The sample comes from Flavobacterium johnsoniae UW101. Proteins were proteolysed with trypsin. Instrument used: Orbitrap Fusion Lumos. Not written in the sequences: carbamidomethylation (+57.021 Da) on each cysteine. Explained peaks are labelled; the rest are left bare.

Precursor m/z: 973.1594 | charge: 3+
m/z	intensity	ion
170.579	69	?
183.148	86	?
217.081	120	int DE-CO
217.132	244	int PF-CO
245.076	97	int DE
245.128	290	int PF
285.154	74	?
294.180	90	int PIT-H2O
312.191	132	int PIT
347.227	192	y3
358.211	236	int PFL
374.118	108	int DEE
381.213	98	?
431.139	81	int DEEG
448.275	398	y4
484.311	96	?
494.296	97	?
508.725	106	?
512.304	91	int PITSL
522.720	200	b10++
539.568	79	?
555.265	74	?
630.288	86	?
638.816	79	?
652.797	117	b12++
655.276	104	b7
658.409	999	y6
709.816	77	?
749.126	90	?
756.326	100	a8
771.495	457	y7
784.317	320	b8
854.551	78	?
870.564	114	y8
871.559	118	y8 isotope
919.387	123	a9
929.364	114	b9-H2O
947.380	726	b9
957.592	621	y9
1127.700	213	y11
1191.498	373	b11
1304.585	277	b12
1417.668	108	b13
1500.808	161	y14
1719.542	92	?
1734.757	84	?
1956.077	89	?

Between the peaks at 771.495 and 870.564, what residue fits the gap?
The observed gap, 99.069, agrees with the residue mass of valine (V), 99.068.

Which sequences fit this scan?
{"GSTHGTNEYPFLIDEEGISVLPITSLK": 0.99}

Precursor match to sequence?
The m/z calculates to 973.1658, so the error is -6.6 ppm.

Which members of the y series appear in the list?
y3, y4, y6, y7, y8, y9, y11 and y14.

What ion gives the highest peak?
The signal at m/z 658.409 corresponds to y6, namely the last 6 residues (PITSLK), charge 1+.